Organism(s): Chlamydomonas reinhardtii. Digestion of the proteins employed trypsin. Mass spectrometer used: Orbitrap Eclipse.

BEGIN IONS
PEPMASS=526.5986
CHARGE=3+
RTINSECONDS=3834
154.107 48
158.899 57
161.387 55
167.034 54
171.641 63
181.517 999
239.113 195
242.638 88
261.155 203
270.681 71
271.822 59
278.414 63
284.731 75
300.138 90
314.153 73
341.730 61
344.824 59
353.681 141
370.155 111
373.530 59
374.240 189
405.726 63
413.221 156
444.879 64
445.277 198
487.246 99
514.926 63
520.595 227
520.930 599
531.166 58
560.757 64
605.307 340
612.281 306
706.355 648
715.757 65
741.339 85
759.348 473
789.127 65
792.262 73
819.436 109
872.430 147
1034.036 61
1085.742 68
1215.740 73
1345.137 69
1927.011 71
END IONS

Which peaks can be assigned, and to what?
y7 = 706.355, b6 = 759.348, y6 = 605.307, b5 = 612.281, p-H2O³⁺ = 520.595, y3 = 261.155, y5 = 445.277, b2 = 239.113, y4 = 374.240, b7 = 872.430, y7²⁺ = 353.681, b3 = 370.155, y8 = 819.436, b8²⁺ = 487.246, b6-H2O = 741.339

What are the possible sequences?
{"THMLEFLTC[Carbamidomethyl]ALGGK": 0.99}

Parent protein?
Truncated hemoglobin 3 (THB3, R9S068), residues 190 to 203.

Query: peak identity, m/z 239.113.
The peak at m/z 239.113 comes from b2, that is, the first 2 residues (TH), charge 1+.

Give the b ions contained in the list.
b2, b3, b5, b6, b7 and b8.

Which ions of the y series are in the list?
y3, y4, y5, y6, y7 and y8.